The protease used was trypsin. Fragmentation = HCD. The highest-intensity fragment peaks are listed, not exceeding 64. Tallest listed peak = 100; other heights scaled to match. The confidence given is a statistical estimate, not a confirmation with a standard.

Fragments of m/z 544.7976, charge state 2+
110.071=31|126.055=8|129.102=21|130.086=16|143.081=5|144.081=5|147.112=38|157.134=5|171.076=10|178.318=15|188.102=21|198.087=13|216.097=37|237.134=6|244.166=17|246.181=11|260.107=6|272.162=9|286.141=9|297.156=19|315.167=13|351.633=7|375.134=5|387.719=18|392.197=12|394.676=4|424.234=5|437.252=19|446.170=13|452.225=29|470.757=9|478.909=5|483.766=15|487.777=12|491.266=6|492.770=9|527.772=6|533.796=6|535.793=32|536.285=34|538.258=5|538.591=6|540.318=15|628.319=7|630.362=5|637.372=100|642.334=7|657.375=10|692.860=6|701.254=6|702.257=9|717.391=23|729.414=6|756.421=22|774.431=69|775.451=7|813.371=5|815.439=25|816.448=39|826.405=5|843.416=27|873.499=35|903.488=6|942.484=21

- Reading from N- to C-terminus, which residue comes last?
  Lysine, K.

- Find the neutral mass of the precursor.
  In daltons, 1087.581, from (m/z − 1.00728) × 2.

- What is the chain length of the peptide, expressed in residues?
  It contains 9 residues.

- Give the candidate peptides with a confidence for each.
  NTVHPFFVK
Estimated probability: 99%

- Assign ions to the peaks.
  m/z 110.071: H immonium
m/z 129.102: y1-18
m/z 130.086: y1-17
m/z 147.112: y1
m/z 188.102: a2
m/z 198.087: b2-18
m/z 216.097: b2
m/z 237.134: internal VH
m/z 246.181: y2
m/z 297.156: b3-18
m/z 315.167: b3
m/z 387.719: y6^2
m/z 392.197: internal PFF
m/z 424.234: a4
m/z 437.252: y7^2
m/z 452.225: b4
m/z 487.777: y8^2
m/z 491.266: internal PFFV
m/z 535.793: p-18^2
m/z 536.285: p-17^2
m/z 540.318: y4
m/z 637.372: y5
m/z 774.431: y6
m/z 843.416: b7
m/z 873.499: y7
m/z 942.484: b8

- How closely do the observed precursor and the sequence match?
  The error is -0.8 ppm, given a calculated m/z of 544.7980.

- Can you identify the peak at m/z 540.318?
  m/z 540.318 is due to y4, that is, the last 4 residues (FFVK), charge 1+.